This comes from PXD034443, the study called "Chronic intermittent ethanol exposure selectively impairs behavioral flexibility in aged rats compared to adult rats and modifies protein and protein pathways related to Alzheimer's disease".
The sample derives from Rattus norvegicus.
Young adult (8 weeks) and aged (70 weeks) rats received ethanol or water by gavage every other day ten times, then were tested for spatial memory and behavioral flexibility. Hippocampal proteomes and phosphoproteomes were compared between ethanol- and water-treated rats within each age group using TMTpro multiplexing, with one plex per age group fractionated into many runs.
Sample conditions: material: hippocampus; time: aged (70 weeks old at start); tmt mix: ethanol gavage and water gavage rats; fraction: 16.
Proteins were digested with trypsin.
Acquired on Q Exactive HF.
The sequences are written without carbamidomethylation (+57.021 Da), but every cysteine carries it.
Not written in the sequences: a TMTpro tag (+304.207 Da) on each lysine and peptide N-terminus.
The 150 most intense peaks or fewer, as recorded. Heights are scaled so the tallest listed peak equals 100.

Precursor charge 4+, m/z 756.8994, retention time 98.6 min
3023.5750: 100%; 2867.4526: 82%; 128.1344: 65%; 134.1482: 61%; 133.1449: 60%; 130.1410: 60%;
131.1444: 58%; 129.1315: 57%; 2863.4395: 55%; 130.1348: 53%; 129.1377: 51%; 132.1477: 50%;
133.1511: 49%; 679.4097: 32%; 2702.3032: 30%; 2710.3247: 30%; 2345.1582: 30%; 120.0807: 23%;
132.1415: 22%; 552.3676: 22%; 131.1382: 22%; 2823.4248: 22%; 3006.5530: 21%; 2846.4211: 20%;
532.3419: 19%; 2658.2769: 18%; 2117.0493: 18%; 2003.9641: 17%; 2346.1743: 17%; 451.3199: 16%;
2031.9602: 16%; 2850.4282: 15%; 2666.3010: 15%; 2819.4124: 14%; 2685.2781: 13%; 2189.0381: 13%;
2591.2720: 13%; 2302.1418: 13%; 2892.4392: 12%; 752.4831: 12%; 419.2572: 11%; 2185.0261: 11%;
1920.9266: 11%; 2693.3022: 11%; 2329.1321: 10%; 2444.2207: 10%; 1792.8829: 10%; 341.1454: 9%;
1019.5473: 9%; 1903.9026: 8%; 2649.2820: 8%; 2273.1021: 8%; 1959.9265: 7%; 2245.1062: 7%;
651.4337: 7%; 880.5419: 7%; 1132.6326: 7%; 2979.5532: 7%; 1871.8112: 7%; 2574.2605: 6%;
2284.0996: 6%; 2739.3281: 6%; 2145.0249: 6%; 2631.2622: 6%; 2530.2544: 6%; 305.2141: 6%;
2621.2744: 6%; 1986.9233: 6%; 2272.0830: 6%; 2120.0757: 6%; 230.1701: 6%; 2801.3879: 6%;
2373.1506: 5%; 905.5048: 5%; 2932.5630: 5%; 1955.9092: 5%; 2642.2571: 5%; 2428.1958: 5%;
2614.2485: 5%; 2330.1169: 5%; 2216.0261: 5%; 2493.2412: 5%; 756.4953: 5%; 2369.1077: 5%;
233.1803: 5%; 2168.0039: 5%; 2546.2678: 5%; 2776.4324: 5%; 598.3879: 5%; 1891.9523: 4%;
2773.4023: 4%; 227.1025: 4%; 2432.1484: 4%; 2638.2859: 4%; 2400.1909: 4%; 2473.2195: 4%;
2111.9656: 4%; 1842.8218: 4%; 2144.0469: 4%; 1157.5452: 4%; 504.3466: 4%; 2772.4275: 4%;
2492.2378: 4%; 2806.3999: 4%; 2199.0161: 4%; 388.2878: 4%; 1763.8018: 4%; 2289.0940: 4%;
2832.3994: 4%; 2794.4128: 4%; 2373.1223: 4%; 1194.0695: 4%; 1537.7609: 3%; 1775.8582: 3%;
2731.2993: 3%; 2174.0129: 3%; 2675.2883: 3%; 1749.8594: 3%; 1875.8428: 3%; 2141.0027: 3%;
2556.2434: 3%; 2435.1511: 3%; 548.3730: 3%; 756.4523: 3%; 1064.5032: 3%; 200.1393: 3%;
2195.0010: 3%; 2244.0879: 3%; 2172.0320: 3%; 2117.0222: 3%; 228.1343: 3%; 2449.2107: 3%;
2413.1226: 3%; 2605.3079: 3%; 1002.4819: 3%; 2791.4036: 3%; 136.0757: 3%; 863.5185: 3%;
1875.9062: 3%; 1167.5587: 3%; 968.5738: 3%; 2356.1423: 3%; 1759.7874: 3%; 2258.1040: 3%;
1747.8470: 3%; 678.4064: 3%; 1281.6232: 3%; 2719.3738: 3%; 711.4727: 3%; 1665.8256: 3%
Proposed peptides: none found
Precursor neutral mass: 3023.568 Da